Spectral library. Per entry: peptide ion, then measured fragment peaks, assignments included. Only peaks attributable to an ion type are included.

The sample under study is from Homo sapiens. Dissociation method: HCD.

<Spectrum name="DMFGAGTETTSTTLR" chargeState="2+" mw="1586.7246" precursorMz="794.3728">
<mz_values>1066.543 219.080 779.425 1194.604 908.468 247.075 120.081 1009.512 678.378 577.336 175.120</mz_values>
<intensity_values>100.0 78.0 55.2 48.9 42.9 25.1 22.1 19.3 17.8 15.7 14.0</intensity_values>
<assignment>"y_10" "a_2" "y_7" "y_12" "y_8" "b_2" "immonium F" "y_9" "y_6" "y_5" "y_1"</assignment>
</Spectrum>
Match probability: 99%

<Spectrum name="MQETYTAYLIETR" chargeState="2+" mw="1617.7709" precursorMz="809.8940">
<mz_values>1359.682 966.529 260.107 1230.640 1129.588 389.150 794.442 865.478 405.210 801.391 631.381 800.886 518.293 490.199 635.249 243.080 276.168 735.370 744.379 807.338 653.261 1341.666 472.188 258.110 1101.502 988.414</mz_values>
<intensity_values>100.0 94.2 92.8 61.6 53.5 47.1 46.3 44.1 37.5 32.9 31.2 29.8 28.2 22.6 17.7 17.7 17.4 15.3 14.4 12.3 10.5 10.5 9.2 8.7 5.2 5.2</intensity_values>
<assignment>"y_11" "y_8" "b_2" "y_10" "y_9" "b_3" "y_6" "y_7" "y_3" "precursor-18^2+i" "y_5" "precursor-18^2" "y_4" "b_4" "b_5-18" "b_2-17" "y_2" "y_12-18^2" "y_12^2" "b_7-18" "b_5" "y_11-18" "b_4-18" "QE internal" "b_9" "b_8"</assignment>
</Spectrum>
Match probability: 99%

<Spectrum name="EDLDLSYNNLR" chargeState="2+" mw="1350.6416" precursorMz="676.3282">
<mz_values>766.386 679.353 879.470 994.497 516.290 245.077 340.151 201.124 227.066 455.178 229.118 175.119 173.129 402.247 473.188 183.113 288.204 344.146 749.364 217.082 662.330 136.076 499.265 1107.581</mz_values>
<intensity_values>100.0 45.9 33.9 28.6 22.7 21.0 19.1 19.0 18.8 18.2 17.9 15.8 12.4 7.3 7.0 6.7 6.6 6.5 5.4 5.4 5.3 4.8 4.6 4.4</intensity_values>
<assignment>"y_6" "y_5" "y_7" "y_8" "y_4" "b_2" "b_3-18" "LS internal" "b_2-18" "b_4-18" "DL internal" "y_1" "LS-28 internal" "y_3" "b_4" "LS-18 internal" "y_2" "DLD internal" "y_6-17" "a_2" "y_5-17" "immonium Y" "y_4-17" "y_9"</assignment>
</Spectrum>
Match probability: 99%

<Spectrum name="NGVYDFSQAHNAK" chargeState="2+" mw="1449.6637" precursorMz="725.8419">
<mz_values>172.072 271.140 1180.539 1017.477 110.072 755.380 902.454 136.076 129.102 469.251 540.289 243.146 144.077 254.113 147.113 332.195 590.773 451.728 1163.509 253.129 120.081 279.097</mz_values>
<intensity_values>100.0 95.9 76.3 40.7 36.6 34.8 30.5 28.2 19.2 17.2 16.7 15.8 15.7 15.6 14.3 13.9 12.0 9.8 5.7 5.2 5.0 4.8</intensity_values>
<assignment>"b_2" "b_3" "y_10" "y_9" "immonium H" "y_7" "y_8" "immonium Y" "y_1-18" "y_4" "y_5" "a_3" "a_2" "b_3-17" "y_1" "y_3" "y_10^2" "y_8^2" "y_10-17" "b_3-18" "immonium F" "YD internal"</assignment>
</Spectrum>
Match probability: 99%